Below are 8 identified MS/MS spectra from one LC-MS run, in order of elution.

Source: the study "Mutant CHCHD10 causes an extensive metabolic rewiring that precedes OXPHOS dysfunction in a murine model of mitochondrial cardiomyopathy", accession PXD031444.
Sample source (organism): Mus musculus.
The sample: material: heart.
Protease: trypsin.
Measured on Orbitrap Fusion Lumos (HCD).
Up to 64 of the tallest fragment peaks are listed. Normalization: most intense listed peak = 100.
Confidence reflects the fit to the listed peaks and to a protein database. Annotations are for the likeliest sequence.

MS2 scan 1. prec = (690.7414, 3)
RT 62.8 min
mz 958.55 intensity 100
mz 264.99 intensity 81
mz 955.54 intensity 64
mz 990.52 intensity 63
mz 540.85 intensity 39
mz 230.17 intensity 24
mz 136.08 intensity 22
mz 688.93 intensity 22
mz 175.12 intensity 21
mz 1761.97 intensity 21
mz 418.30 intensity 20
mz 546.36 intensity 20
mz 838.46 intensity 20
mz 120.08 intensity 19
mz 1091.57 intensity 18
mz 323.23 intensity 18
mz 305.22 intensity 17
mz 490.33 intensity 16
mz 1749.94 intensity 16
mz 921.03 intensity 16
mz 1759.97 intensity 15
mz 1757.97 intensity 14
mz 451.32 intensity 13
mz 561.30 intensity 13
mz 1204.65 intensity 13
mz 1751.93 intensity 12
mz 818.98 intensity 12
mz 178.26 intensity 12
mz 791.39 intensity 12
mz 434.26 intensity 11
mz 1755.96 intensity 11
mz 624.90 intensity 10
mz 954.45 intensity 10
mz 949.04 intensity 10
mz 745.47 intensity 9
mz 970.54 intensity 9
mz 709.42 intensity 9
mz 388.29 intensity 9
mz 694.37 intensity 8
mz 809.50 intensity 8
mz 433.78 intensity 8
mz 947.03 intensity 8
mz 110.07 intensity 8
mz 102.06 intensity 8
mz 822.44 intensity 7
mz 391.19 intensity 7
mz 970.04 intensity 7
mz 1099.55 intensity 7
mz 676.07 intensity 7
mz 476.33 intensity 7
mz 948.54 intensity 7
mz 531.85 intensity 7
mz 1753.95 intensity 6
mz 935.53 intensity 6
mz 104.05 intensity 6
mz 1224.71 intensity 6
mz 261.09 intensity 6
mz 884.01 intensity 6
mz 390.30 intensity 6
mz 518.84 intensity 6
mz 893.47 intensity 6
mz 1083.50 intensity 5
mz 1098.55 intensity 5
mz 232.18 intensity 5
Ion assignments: 175.12 y1, 694.37 y5, 893.47 y7, 990.52 y8, 1091.57 y9, 1204.65 y10, 818.98 y11++, 434.26 b1, 433.78 b2++, 490.33 b3++, 540.85 b4++, 624.90 b6++, 688.93 b7++, 745.47 b8++, 809.50 b9++, 531.85 b4-H2O++, 102.06 imm. E, 104.05 imm. M, 120.08 imm. F, 305.22 whole tag
Shortlist: {"[TMTpro]-EK[TMTpro]LTPAQLQFMR": "99%"}
Modified residues: a TMTpro tag on the N-terminus and a TMTpro tag on K2
Matched intensity: 32%
Cleavages seen: 10 of 11
From protein: Cytochrome c oxidase assembly factor 3 homolog, mitochondrial (Coa3, Q9D2R6)
Position in protein: 28-39
Measured neutral mass: 2069.202 Da
Order not shown by the fragments: F10-M11

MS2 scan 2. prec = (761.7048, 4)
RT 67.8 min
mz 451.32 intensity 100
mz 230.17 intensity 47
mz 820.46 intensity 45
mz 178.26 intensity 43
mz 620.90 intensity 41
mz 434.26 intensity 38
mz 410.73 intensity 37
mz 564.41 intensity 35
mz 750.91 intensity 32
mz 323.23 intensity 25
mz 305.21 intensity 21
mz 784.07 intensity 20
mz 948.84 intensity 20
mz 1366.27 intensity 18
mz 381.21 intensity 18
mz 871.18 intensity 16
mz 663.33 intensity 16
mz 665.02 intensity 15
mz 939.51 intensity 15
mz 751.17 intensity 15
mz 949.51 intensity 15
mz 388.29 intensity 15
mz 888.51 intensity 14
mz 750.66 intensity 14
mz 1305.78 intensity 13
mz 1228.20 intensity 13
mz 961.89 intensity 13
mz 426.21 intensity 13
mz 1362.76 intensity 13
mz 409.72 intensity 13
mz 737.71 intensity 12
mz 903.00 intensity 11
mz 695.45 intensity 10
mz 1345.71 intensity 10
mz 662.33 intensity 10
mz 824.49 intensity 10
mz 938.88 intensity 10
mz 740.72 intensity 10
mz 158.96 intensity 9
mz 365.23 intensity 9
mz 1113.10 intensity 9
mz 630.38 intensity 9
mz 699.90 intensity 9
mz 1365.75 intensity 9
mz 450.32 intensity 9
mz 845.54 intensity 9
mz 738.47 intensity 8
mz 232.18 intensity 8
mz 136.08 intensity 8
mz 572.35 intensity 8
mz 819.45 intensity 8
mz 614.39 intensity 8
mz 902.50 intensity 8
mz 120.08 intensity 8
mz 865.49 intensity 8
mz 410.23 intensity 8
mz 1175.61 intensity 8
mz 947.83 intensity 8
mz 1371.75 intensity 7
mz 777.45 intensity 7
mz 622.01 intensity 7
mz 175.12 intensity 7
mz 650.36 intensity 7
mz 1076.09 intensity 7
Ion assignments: 451.32 y1, 614.39 y2, 620.90 y5++, 1305.78 y17++, 434.26 b1, 630.38 b3, 777.45 b4, 572.35 b7++, 902.50 b13++, 120.08 imm. F, 136.08 imm. Y, 305.21 whole tag, 903.00 b13++ iso1
Shortlist: {"[TMTpro]-EPVFIPRPGITYEPPK[TMTpro]YK[TMTpro]": "90%"}
Modified residues: a TMTpro tag on the N-terminus, a TMTpro tag on K16 and a TMTpro tag on K18
Matched intensity: 27%
Cleavages seen: 7 of 17
From protein: Myosin-binding protein C, cardiac-type (Mybpc3, O70468)
Position in protein: 1152-1169
Measured neutral mass: 3042.790 Da
Order not shown by the fragments: P2-V3, I5-R7, P8-E13, P14-K16

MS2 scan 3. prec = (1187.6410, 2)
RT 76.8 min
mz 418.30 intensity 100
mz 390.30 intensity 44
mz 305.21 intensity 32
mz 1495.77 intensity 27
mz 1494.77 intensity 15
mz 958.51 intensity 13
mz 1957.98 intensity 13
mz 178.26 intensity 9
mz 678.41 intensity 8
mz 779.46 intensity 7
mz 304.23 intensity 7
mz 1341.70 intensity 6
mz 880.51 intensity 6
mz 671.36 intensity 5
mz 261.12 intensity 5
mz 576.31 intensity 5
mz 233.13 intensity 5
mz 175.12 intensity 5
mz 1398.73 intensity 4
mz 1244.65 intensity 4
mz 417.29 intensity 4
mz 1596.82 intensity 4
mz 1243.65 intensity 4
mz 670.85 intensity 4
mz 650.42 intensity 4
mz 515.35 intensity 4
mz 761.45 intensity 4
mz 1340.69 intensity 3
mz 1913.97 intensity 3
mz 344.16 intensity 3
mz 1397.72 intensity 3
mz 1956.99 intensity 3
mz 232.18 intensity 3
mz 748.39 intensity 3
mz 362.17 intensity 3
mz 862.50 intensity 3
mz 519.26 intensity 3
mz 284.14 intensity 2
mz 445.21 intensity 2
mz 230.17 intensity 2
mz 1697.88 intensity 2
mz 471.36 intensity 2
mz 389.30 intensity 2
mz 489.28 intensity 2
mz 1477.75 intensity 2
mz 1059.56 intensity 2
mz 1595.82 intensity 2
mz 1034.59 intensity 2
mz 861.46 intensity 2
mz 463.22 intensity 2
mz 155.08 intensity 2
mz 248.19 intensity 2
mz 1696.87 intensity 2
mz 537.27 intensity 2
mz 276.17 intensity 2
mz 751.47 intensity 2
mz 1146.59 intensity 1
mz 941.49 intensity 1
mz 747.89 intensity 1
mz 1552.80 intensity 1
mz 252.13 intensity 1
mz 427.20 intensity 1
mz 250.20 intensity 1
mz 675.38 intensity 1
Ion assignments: 175.12 y1, 276.17 y2, 489.28 y4, 576.31 y5, 675.38 y6, 861.46 y7, 958.51 y8, 1059.56 y9, 1146.59 y10, 1243.65 y11, 1340.69 y12, 670.85 y12++, 1397.72 y13, 1494.77 y14, 747.89 y14++, 1595.82 y15, 1696.87 y16, 1956.99 y18, 418.30 b1, 515.35 b2, 678.41 b3, 779.46 b4, 880.51 b5, 1034.59 b7, 941.49 y8-NH3, 1477.75 y14-NH3, 761.45 b4-H2O, 862.50 b5-H2O, 390.30 a1, 650.42 a3, 751.47 a4, 155.08 internal-PG, 233.13 internal-PY-CO, 252.13 internal-PGP, 261.12 internal-PY, 284.14 internal-PW, 344.16 internal-PYT-H2O, 362.17 internal-PYT, 463.22 internal-PYTT, 537.27 internal-PGPPST, 305.21 whole tag, 671.36 y12++ iso1, 1244.65 y11 iso1, 1398.73 y13 iso1, 1495.77 y14 iso1, 1697.88 y16 iso1
Shortlist: {"[TMTpro]-LPYTTPGPPSTPWVSNVTR": "99%"}
Modified residues: a TMTpro tag on the N-terminus
Matched intensity: 84%
Cleavages seen: 17 of 18
From protein: Titin (Ttn, A2ASS6)
Position in protein: 28454-28472
Measured neutral mass: 2373.267 Da
Order not shown by the fragments: N16-V17

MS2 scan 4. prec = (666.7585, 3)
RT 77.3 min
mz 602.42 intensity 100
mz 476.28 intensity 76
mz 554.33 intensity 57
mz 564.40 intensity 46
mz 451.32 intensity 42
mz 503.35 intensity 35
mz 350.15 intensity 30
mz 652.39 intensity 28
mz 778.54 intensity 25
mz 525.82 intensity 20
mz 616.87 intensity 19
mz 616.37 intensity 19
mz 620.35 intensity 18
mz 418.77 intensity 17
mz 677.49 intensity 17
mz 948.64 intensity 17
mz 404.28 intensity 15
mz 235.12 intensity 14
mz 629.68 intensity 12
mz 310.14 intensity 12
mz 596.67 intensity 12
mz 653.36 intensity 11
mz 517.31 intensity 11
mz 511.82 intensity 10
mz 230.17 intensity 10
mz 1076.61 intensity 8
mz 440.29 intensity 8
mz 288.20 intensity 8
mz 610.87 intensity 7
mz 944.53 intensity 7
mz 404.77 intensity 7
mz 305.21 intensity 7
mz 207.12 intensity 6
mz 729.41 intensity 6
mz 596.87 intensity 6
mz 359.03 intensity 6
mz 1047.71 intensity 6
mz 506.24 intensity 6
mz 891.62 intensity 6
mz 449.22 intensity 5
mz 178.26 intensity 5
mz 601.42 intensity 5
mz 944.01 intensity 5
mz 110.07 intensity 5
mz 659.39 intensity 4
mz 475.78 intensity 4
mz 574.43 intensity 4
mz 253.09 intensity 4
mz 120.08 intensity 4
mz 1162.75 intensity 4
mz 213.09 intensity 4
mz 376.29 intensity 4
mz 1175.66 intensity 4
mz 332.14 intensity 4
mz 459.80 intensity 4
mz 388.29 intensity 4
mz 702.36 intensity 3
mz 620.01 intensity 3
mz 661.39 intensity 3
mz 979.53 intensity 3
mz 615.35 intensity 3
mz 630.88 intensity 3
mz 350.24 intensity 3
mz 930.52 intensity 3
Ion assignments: 451.32 y1, 564.40 y2, 677.49 y3, 778.54 y4, 891.62 y5, 948.64 y6, 1047.71 y7, 1162.75 y8, 404.28 b1, 503.35 b2, 602.42 b3, 418.77 b5++, 476.28 b6++, 525.82 b7++, 554.33 b8++, 610.87 b9++, 661.39 b10++, 652.39 b10-H2O++, 376.29 a1, 574.43 a3, 207.12 internal-PH-CO, 235.12 internal-PH, 253.09 internal-HD, 350.15 internal-PHD, 449.22 internal-VPHD, 506.24 internal-PHDVG, 110.07 imm. H, 305.21 whole tag
Shortlist: {"[TMTpro]-VVVPHDVGLTILK[TMTpro]": "99%"}
Modified residues: a TMTpro tag on the N-terminus and a TMTpro tag on K13
Matched intensity: 70%
Cleavages seen: 11 of 12
From protein: Heat shock 70 kDa protein 12B (Hspa12b, Q9CZJ2)
Position in protein: 510-522
Measured neutral mass: 1997.254 Da
Order not shown by the fragments: P4-H5

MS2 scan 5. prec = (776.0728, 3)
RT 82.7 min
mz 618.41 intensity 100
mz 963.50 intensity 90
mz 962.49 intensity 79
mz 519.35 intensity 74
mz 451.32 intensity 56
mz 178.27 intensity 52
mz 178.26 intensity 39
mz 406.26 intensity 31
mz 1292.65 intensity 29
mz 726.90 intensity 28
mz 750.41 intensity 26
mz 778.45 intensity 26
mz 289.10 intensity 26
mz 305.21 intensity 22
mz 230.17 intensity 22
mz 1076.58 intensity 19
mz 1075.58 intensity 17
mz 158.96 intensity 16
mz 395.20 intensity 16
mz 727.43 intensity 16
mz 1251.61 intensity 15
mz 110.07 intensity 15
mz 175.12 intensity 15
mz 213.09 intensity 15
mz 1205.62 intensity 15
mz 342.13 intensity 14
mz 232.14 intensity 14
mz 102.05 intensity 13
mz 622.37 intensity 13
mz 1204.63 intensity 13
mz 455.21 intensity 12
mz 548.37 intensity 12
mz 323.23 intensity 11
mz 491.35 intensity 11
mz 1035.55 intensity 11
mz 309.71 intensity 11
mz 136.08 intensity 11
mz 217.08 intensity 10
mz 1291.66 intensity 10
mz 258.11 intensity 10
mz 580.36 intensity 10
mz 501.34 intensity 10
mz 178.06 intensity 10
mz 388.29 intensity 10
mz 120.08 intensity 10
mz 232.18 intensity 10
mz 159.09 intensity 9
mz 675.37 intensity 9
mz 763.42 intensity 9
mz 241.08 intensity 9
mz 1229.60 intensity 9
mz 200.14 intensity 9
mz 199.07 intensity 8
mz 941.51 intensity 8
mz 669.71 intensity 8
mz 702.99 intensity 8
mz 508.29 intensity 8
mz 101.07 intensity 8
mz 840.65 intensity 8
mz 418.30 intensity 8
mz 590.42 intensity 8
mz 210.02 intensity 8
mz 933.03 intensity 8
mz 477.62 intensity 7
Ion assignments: 175.12 y1, 232.14 y2, 395.20 y3, 508.29 y4, 750.41 y6, 962.49 y8, 1075.58 y9, 1204.63 y10, 1291.66 y11, 406.26 b1, 519.35 b2, 618.41 b3, 778.45 b4, 1035.55 b6, 1251.61 b8, 501.34 b2-H2O, 491.35 a2, 590.42 a3, 342.13 internal-PDE, 455.21 internal-ELPD, 101.07 imm. Q, 102.05 imm. E, 136.08 imm. Y, 305.21 whole tag, 963.50 y8 iso1, 1076.58 y9 iso1
Shortlist: {"[TMTpro]-TIVC[Carbamidomethyl]QESELPDELLYGR": "99%"}
Modified residues: a TMTpro tag on the N-terminus and carbamidomethylation on C4
Matched intensity: 54%
Cleavages seen: 13 of 16
From protein: LanC-like protein 2 (Lancl2, Q9JJK2)
Position in protein: 184-200
Measured neutral mass: 2325.197 Da
Order not shown by the fragments: Q5-E6, P10-D11, E12-L13

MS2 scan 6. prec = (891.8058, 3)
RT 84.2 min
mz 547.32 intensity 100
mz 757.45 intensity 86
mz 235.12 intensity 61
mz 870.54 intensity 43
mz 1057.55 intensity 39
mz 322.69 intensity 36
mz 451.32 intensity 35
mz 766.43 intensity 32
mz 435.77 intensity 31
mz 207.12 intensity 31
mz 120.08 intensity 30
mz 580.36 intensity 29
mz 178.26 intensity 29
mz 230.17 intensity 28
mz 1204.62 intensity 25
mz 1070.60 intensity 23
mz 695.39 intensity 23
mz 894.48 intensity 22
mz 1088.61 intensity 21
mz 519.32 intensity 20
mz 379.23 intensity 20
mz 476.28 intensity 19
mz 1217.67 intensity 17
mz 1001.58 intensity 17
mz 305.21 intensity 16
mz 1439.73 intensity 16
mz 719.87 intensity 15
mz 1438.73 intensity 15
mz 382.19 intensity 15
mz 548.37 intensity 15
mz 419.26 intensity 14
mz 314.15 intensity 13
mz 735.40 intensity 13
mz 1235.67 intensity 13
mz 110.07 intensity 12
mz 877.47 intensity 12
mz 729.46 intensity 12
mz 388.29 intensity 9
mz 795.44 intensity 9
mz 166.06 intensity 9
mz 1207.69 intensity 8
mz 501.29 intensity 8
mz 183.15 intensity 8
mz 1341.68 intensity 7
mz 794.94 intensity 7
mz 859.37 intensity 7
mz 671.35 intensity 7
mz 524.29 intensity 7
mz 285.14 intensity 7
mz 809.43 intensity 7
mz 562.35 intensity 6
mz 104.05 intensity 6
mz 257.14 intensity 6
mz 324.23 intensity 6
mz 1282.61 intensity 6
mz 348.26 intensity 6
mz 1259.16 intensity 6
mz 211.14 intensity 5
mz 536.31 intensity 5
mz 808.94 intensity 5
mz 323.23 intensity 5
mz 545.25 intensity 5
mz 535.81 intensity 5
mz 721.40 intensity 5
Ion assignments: 451.32 y1, 580.36 y2, 695.39 y3, 766.43 y4, 894.48 y5, 1057.55 y6, 1204.62 y7, 1341.68 y8, 671.35 y8++, 1438.73 y9, 719.87 y9++, 419.26 b1, 476.28 b2, 547.32 b3, 757.45 b5, 870.54 b6, 1001.58 b7, 1088.61 b8, 1235.67 b9, 735.40 b11++, 808.94 b12++, 562.35 y2-H2O, 877.47 y5-NH3, 1070.60 b8-H2O, 1217.67 b9-H2O, 519.32 a3, 729.46 a5, 1207.69 a9, 183.15 internal-PI-CO, 207.12 internal-PH-CO, 211.14 internal-PI, 235.12 internal-PH, 257.14 internal-HF-CO, 285.14 internal-HF, 324.23 internal-PII, 382.19 internal-FPH, 545.25 internal-PHFY, 104.05 imm. M, 110.07 imm. H, 120.08 imm. F, 305.21 whole tag, 809.43 b12++ iso1, 1439.73 y9 iso1
Shortlist: {"[TMTpro]-NGAPIIMSFPHFYQADEK[TMTpro]": "99%"}
Modified residues: a TMTpro tag on the N-terminus and a TMTpro tag on K18
Matched intensity: 77%
Cleavages seen: 16 of 17
From protein: Lysosome membrane protein 2 (Scarb2, O35114)
Position in protein: 331-348
Measured neutral mass: 2672.396 Da
Order not shown by the fragments: P4-I5

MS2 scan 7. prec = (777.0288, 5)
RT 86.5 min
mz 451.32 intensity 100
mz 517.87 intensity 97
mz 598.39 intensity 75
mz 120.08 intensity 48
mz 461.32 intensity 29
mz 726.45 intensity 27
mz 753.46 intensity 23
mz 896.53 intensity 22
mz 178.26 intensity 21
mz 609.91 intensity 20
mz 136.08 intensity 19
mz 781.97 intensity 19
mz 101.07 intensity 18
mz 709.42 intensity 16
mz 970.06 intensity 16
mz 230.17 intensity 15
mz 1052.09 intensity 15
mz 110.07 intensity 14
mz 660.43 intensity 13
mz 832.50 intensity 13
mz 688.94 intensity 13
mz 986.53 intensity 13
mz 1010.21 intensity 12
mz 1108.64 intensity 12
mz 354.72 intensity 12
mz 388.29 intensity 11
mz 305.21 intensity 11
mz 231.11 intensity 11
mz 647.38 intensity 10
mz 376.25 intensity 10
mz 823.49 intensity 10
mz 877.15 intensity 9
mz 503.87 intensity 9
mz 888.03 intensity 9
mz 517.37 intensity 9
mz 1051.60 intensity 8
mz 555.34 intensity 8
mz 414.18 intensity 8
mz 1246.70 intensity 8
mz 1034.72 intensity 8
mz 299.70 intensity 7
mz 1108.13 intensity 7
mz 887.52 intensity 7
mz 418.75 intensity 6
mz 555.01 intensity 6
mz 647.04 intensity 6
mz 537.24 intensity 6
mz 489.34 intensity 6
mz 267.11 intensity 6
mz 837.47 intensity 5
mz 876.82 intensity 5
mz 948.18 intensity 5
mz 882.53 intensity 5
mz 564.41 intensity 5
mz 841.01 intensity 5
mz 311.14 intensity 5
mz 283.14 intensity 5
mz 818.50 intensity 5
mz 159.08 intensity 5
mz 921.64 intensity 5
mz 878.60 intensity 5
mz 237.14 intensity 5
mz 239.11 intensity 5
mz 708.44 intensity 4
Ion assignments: 451.32 y1, 598.39 y2, 299.70 y2++, 726.45 y3, 376.25 b1, 489.34 b2, 921.64 b3, 461.32 b3++, 1034.72 b4, 517.87 b4++, 609.91 b6++, 660.43 b7++, 688.94 b8++, 753.46 b9++, 781.97 b10++, 832.50 b11++, 896.53 b12++, 970.06 b13++, 1051.60 b14++, 1108.13 b15++, 876.82 b18+++, 948.18 b20+++, 708.44 y3-H2O, 709.42 y3-NH3, 823.49 b11-H2O++, 887.52 b12-H2O++, 159.08 internal-TG, 237.14 internal-HV, 239.11 internal-EH-CO, 267.11 internal-EH, 283.14 internal-FY-CO, 311.14 internal-FY, 414.18 internal-FEH, 101.07 imm. Q, 110.07 imm. H, 120.08 imm. F, 136.08 imm. Y, 305.21 whole tag, 877.15 b18+++ iso1, 888.03 b12-H2O++ iso1, 1052.09 b14++ iso1, 1108.64 b15++ iso1
Shortlist: {"[TMTpro]-ALK[TMTpro]LPSTGEGTQFYLFEHVDNAQQFK[TMTpro]": "99%"}
Modified residues: a TMTpro tag on the N-terminus, a TMTpro tag on K3 and a TMTpro tag on K26
Matched intensity: 80%
Cleavages seen: 19 of 25
From protein: Heme oxygenase 2 (Hmox2, O70252)
Position in protein: 173-198
Measured neutral mass: 3880.108 Da
Order not shown by the fragments: P5-S6, F16-H18, V19-D20, N21-Q23

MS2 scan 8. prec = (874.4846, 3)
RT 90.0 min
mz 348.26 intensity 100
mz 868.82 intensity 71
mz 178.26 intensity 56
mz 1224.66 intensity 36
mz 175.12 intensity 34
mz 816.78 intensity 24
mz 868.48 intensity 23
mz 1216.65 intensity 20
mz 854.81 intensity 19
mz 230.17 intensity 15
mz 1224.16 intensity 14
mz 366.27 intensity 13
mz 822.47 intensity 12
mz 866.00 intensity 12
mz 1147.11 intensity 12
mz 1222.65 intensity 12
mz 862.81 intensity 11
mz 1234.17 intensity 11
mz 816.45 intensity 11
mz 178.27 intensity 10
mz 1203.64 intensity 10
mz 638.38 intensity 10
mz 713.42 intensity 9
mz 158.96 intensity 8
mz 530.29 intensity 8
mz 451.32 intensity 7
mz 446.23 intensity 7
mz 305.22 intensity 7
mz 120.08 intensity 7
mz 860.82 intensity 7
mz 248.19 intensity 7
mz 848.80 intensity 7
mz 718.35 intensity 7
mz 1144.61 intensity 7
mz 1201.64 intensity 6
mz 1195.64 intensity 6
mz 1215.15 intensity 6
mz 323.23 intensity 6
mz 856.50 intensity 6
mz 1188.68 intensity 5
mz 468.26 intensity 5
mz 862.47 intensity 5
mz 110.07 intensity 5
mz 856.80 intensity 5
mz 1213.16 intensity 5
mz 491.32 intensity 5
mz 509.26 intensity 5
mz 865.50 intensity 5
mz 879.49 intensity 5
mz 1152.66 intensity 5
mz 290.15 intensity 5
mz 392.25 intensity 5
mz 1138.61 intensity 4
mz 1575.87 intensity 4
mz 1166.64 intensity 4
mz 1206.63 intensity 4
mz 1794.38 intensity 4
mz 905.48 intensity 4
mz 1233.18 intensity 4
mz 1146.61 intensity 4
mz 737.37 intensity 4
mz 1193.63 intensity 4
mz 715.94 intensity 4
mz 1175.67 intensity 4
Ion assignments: 175.12 y1, 290.15 y2, 879.49 y15++, 392.25 b1, 491.32 b2, 638.38 b3, 715.94 b10++, 865.50 b13++, 1224.16 b19++, 868.48 precursor-H2O+++, 868.82 precursor-NH3+++, 120.08 imm. F, 305.22 whole tag, 1224.66 b19++ iso1
Shortlist: {"[TMTpro]-SVFPEAIIIRPSDIFGREDR": "90%"}
Modified residues: a TMTpro tag on the N-terminus
Matched intensity: 30%
Cleavages seen: 8 of 19
From protein: NADH dehydrogenase [ubiquinone] 1 alpha subcomplex subunit 9, mitochondrial (Ndufa9, Q9DC69)
Position in protein: 193-212
Measured neutral mass: 2620.432 Da
Order not shown by the fragments: P4-E5, A6-R10, P11-D13, I14-E18